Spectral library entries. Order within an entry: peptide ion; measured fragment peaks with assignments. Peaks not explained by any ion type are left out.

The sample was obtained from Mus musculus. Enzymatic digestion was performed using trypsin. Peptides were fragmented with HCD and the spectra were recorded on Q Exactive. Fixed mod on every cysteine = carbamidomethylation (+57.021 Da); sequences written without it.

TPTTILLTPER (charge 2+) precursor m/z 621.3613
1043.611/420 [y_9], 942.562/425 [y_8], 925.542/57 [y_8-17], 728.431/1000 [y_6], 615.346/642 [y_5], 612.353/63 [parent-18(2+)], 609.363/52 [b_6-18], 570.834/108 [y_10(2+)], 514.288/94 [b_5], 502.262/499 [y_4],
496.277/167 [b_5-18], 486.293/78 [a_5], 413.238/87 [int. PTTI], 384.190/176 [y_3-17], 383.192/316 [b_4-18], 300.155/208 [b_3], 282.145/266 [b_3-18], 227.176/55 [int. IL], 215.139/91 [int. TI], 203.103/71 [int. TT],
199.108/589 [b_2], 187.144/122 [int. TI-28], 185.092/95 [int. TT-18], 181.097/101 [b_2-18], 175.119/367 [y_1], 171.113/683 [a_2], 86.097/695 [immonium L/I]
Reliability: almost certain, 99%

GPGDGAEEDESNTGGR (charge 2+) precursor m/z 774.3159
1393.545/507 [y_14], 1336.525/218 [y_13], 1221.499/826 [y_12], 1164.476/355 [y_11], 1093.439/1000 [y_10], 1075.426/121 [y_10-18], 964.396/813 [y_9], 947.371/64 [y_9-17], 946.380/87 [y_9-18], 835.354/583 [y_8],
828.301/78 [b_9], 765.309/367 [parent-18(2+)], 745.803/387 [y_15(2+)], 736.801/60 [y_15-18(2+)], 720.328/462 [y_7], 713.272/68 [b_8], 695.264/59 [b_8-18], 591.285/433 [y_6], 584.231/137 [b_7], 566.219/128 [b_7-18],
504.254/157 [y_5], 455.189/135 [b_6], 437.178/311 [b_6-18], 427.192/64 [a_6], 398.166/72 [int. PGDGA], 390.210/219 [y_4], 384.151/161 [b_5], 366.140/156 [b_5-18], 330.130/161 [int. AEE], 327.130/949 [b_4],
309.119/76 [b_4-18], 299.136/60 [a_4], 289.162/265 [y_3], 270.108/327 [int. PGD], 232.140/80 [y_2], 212.103/371 [b_3], 201.087/115 [int. AE], 175.119/139 [y_1], 155.081/565 [b_2], 127.087/589 [a_2]
Reliability: almost certain, 99%